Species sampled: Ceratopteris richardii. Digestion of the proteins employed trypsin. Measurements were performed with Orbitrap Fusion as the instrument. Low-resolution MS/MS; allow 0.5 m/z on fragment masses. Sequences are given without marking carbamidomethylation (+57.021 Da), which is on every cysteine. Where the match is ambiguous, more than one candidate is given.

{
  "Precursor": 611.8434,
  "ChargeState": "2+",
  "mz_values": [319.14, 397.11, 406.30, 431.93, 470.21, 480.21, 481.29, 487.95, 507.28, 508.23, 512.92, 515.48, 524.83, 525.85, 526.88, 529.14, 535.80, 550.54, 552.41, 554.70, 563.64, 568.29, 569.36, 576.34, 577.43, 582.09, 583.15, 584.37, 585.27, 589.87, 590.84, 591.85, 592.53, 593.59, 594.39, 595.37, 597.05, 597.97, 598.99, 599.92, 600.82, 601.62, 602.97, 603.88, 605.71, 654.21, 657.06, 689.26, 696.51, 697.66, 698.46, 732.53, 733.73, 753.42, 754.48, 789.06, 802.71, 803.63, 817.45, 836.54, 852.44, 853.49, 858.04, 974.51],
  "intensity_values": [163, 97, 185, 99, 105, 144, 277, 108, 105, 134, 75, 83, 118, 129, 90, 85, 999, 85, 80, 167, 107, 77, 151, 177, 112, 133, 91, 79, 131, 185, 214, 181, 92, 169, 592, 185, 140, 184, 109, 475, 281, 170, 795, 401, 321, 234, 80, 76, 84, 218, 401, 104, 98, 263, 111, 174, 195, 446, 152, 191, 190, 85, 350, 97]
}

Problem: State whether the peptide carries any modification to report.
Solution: No, none.

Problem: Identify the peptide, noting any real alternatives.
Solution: ASVIVVFTSSGR (prob. 0.99)

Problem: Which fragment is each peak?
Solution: y3 319.14; y4 406.30; y5 507.28; y6 654.21; y7 753.42; y8 852.44; y11++ 576.34; b5 470.21; b6 569.36; b8 817.45; b7-H2O 698.46; precursor-H2O++ 602.97; y7 isotope 754.48; y8 isotope 853.49

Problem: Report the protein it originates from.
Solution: Pyruvate kinase (KP509_25G037800, A0A8T2RPB9), residues 410 to 421.